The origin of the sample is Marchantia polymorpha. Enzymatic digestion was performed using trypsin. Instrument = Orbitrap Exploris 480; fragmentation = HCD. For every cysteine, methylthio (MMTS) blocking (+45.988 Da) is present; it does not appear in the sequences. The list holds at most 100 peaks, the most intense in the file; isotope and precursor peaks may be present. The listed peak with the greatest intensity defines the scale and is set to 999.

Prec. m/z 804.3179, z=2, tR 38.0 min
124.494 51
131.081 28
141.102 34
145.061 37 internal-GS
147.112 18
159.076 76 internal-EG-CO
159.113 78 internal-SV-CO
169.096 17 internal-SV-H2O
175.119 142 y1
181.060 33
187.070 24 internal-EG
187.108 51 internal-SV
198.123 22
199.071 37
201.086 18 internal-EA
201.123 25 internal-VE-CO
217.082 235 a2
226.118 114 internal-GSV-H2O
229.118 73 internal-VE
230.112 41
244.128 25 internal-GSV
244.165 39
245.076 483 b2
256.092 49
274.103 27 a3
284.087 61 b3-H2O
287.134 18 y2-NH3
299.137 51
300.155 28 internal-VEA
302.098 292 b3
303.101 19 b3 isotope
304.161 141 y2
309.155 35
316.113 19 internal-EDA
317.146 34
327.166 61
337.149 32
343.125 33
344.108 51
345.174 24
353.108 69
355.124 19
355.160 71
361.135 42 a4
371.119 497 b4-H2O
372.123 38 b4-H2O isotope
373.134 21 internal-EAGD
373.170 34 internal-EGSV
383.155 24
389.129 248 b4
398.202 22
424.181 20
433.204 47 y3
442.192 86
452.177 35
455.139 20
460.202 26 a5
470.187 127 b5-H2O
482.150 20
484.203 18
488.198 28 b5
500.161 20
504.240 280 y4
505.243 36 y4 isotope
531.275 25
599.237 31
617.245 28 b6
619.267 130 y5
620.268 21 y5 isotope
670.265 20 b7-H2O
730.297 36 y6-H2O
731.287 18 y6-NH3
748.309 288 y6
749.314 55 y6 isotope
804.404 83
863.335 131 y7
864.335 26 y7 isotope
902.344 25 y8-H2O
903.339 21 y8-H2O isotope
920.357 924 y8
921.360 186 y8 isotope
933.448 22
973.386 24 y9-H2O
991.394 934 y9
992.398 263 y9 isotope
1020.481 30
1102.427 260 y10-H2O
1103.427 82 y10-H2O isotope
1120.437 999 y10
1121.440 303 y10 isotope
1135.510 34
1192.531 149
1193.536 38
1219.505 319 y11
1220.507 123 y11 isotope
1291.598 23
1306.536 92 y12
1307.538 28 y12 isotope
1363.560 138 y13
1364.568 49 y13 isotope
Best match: DEGSVEAGDEDAEER
Certainty: 99%
Could also be: none close
Molecular formula: C61H94N18O33; Observed mass: 1606.621 Da